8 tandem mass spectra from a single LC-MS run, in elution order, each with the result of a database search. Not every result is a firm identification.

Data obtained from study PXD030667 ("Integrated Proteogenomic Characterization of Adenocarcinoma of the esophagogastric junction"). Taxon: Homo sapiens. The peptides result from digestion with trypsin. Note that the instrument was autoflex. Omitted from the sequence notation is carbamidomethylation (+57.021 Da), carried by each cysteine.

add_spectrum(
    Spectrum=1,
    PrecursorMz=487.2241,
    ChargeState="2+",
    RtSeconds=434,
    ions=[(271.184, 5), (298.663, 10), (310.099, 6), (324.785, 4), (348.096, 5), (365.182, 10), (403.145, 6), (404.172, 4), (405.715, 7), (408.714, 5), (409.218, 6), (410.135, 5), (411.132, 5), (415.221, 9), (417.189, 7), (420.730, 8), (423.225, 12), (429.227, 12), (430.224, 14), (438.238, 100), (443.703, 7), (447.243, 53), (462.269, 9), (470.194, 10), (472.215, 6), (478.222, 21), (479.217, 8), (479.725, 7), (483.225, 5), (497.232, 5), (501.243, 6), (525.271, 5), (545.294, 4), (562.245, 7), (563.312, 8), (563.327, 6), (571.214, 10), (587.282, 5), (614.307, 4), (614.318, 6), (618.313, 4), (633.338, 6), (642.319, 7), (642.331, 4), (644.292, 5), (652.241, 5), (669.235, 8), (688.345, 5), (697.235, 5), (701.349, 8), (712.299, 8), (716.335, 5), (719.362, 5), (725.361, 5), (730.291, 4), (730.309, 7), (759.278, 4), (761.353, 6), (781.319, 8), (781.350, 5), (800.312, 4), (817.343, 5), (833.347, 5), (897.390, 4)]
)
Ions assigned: 411.13: b3, 438.24: precursor-H3PO4++, 443.70: y7++, 462.27: y4, 478.22: precursor-H2O++, 501.24: b5-H3PO4, 545.29: y5-H2O, 563.31: y5, 669.24: b6-NH3, 701.35: b7-H3PO4, 712.30: y6-H2O, 730.31: y6, 781.32: b7-H2O
First choice: SRS(ph)TSSLR
Confidence in the match: 80%
Runners-up: SRST(ph)SSLR - 10%; SRSTS(ph)SLR - 5%
These differ only in where the modification sits.

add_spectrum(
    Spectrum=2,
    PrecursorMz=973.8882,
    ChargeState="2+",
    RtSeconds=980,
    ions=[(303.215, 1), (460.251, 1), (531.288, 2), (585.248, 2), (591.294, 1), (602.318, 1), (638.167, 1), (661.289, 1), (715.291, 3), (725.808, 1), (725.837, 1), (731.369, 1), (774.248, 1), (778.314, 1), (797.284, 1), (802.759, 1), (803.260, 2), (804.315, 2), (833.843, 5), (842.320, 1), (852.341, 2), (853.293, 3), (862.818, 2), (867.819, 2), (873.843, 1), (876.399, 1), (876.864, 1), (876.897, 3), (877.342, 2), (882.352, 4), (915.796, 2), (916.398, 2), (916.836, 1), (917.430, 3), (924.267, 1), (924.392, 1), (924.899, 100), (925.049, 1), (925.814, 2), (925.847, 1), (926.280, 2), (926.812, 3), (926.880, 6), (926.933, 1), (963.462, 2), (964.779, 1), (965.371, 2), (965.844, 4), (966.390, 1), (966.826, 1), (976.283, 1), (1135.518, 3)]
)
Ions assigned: 585.25: b6-H3PO4, 591.29: y5, 661.29: y12++, 725.81: y13++, 833.84: y15++, 924.90: precursor-H3PO4++, 963.46: y8, 965.37: precursor-NH3++, 1135.52: y10
First choice: LS(ph)SEEGEGDDKEESVEK
Confidence in the match: 80%
Runners-up: LSS(ph)EEGEGDDKEESVEK - 10%
These differ only in where the modification sits.

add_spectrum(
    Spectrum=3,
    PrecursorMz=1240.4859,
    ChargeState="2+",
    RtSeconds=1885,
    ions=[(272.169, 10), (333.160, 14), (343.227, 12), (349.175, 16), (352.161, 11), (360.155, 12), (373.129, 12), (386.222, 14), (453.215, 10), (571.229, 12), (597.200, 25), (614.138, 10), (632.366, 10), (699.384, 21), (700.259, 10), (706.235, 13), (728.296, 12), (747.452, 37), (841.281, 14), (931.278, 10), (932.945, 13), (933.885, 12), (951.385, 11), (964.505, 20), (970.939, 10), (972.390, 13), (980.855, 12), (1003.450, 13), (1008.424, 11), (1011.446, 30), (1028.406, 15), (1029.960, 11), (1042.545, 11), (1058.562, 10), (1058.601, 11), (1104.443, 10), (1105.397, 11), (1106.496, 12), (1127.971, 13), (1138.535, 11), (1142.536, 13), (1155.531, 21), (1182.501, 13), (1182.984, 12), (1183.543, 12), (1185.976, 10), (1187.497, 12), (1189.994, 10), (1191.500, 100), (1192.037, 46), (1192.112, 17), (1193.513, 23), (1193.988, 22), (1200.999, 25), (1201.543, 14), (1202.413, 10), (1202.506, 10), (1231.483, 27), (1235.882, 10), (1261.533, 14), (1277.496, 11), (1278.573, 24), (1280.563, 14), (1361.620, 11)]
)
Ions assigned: 272.17: y2, 386.22: y3, 597.20: b5, 699.38: y6, 933.89: y17-NH3++, 1104.44: b11-H3PO4, 1106.50: y9, 1191.50: precursor-H3PO4++, 1202.41: b11, 1231.48: precursor-H2O++, 1261.53: y11-NH3, 1278.57: y11
First choice: GRS(ph)SESSCGVDGDYEDAELNPR
Confidence in the match: 35%
Runners-up: GRSS(ph)ESSCGVDGDYEDAELNPR - 30%; GRSSESS(ph)CGVDGDYEDAELNPR - 10%; GRSSES(ph)SCGVDGDYEDAELNPR - 10%
These differ only in where the modification sits.

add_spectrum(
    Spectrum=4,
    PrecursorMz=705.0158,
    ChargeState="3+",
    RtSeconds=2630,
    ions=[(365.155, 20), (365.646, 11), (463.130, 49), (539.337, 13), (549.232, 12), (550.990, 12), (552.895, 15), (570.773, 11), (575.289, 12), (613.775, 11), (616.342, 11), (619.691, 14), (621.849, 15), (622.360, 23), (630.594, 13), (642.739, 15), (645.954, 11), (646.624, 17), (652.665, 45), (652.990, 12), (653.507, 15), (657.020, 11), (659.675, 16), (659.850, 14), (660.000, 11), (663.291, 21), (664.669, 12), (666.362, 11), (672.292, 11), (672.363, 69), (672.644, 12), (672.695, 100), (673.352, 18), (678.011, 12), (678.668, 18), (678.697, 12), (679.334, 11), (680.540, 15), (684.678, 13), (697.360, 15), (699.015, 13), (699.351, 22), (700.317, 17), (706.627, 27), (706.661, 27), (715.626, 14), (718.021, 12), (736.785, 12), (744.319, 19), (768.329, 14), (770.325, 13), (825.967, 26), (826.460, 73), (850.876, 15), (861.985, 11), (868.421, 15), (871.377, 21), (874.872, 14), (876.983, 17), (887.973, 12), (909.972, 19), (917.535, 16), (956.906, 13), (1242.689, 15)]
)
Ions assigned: 365.16: b4-H3PO4, 463.13: b4, 539.34: y5, 549.23: b10++, 621.85: y12++, 672.36: y13++, 699.02: precursor-H2O+++, 699.35: precursor-NH3+++, 770.33: b7, 825.97: y16++, 871.38: b8, 917.54: y9, 1242.69: y12
First choice: GTHS(ph)PPLTPEVAGLHGPRPL
Confidence in the match: 75%
Runners-up: GT(ph)HSPPLTPEVAGLHGPRPL - 15%
These differ only in where the modification sits.

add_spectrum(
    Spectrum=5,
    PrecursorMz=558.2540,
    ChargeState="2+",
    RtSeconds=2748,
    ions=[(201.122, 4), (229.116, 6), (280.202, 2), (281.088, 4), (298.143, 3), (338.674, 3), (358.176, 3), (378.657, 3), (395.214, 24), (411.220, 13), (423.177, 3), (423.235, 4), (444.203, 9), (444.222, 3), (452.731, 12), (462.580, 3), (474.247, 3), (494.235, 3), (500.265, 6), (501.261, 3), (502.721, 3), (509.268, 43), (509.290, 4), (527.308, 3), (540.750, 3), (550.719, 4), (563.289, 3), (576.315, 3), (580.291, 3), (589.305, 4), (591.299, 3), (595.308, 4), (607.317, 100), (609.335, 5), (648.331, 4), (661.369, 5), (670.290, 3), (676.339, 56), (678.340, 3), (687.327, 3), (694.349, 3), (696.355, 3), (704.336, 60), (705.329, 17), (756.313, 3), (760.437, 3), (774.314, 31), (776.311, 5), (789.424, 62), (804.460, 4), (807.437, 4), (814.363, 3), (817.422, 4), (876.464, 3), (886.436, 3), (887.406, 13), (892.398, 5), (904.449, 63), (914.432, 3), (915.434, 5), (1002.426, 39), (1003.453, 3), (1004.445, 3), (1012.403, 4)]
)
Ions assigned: 201.12: a2, 229.12: b2, 281.09: internal IS(ph), 338.67: y6-H3PO4++, 378.66: y6-H2O++, 395.21: y7-H3PO4++, 411.22: b4-H3PO4, 423.24: y3, 444.20: y7++, 452.73: y8-H3PO4++, 509.27: precursor-H3PO4++, 589.31: y5-H2O, 595.31: b6-H3PO4, 607.32: y5, 676.34: y6-H3PO4, 696.36: b7-H3PO4, 756.31: y6-H2O, 774.31: y6, 776.31: b7-H2O, 789.42: y7-H3PO4, 887.41: y7, 904.45: y8-H3PO4, 1002.43: y8
First choice: IDIS(ph)PSTFR
Confidence in the match: 99%
Runners-up: none found
Formula: C46H75N12O18P
Calculated monoisotopic mass: 1114.5060 Da
Explained intensity: 70%

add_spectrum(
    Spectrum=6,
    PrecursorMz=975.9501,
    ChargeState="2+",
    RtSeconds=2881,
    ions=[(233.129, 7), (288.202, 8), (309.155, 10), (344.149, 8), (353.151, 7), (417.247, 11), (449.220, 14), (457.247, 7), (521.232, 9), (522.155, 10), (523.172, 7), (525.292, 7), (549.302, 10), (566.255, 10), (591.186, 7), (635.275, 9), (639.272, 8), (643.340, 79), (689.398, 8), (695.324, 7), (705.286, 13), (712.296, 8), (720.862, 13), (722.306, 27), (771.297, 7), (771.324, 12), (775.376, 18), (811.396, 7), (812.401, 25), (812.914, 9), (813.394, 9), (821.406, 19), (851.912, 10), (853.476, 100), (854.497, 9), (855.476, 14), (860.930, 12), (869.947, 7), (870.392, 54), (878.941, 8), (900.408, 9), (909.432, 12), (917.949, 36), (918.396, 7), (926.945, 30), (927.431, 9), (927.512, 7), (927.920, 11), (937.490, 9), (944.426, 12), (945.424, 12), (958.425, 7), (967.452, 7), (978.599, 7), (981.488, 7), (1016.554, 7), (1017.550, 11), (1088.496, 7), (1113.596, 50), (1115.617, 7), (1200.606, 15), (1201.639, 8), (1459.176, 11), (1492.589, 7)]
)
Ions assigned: 288.20: y2, 309.16: b3, 417.25: y3, 566.26: b6-H3PO4, 643.34: y5, 821.41: y15-H3PO4++, 853.48: y7, 870.39: y15++, 918.40: y16-H2O++, 926.95: precursor-H3PO4++, 927.43: y16++, 1016.55: y8, 1113.60: y9, 1200.61: y10
First choice: PNPSS(ph)TSSPYPLPEEIR
Confidence in the match: 30%
Runners-up: PNPSSTS(ph)SPYPLPEEIR - 25%; PNPS(ph)STSSPYPLPEEIR - 20%; PNPSST(ph)SSPYPLPEEIR - 15%
These differ only in where the modification sits.

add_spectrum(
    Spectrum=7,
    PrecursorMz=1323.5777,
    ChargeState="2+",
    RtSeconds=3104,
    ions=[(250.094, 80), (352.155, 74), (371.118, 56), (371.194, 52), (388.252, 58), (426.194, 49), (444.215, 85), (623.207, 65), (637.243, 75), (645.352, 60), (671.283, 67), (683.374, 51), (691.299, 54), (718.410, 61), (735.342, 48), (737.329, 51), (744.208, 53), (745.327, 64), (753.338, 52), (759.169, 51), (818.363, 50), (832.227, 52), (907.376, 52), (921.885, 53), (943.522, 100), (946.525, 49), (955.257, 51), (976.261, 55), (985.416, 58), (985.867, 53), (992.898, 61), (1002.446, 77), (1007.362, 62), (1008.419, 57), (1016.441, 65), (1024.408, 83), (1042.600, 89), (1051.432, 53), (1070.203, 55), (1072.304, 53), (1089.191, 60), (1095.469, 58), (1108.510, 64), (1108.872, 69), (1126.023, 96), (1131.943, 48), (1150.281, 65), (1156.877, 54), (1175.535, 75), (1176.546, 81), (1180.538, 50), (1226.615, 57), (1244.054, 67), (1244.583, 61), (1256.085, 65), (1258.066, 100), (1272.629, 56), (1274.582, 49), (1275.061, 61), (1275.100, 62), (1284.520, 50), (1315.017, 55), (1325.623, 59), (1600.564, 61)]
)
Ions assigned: 388.25: y3, 623.21: b5, 645.35: y5, 753.34: b7-H3PO4, 943.52: y8, 1042.60: y9, 1180.54: y21-H2O++, 1272.63: y11, 1274.58: precursor-H3PO4++
First choice: T(ph)SQPEDLTDGSYDDVLNAEQLQK
Confidence in the match: 60%
Runners-up: TS(ph)QPEDLTDGSYDDVLNAEQLQK - 15%
These differ only in where the modification sits.

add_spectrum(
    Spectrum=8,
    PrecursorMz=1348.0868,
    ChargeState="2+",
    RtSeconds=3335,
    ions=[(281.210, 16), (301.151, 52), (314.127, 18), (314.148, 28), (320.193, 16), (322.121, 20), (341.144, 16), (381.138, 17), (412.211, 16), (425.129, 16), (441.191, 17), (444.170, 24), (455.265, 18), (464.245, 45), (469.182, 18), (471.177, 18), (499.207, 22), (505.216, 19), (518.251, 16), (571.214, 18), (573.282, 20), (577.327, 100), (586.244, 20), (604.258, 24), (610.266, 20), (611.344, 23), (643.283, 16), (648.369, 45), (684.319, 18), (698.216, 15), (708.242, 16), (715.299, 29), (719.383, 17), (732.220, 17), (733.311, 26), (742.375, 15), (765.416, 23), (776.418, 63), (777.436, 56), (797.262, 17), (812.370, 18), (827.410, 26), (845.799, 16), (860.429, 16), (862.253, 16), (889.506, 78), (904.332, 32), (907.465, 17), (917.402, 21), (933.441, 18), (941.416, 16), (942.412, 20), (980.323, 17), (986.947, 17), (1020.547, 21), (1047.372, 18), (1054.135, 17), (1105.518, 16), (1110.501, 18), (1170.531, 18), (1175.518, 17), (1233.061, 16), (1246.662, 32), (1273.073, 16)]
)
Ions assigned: 301.15: b3, 464.25: y4, 499.21: b5-H2O, 577.33: y5, 586.24: b6-H2O, 604.26: b6, 648.37: y6, 733.31: b7-H2O, 776.42: y7, 889.51: y8, 1105.52: y20-H3PO4++, 1246.66: y11
First choice: TQASESFSS(ph)DEEADLELQALTTSR
Confidence in the match: 40%
Runners-up: TQASESFS(ph)SDEEADLELQALTTSR - 30%; TQASES(ph)FSSDEEADLELQALTTSR - 5%; TQAS(ph)ESFSSDEEADLELQALTTSR - 5%
These differ only in where the modification sits.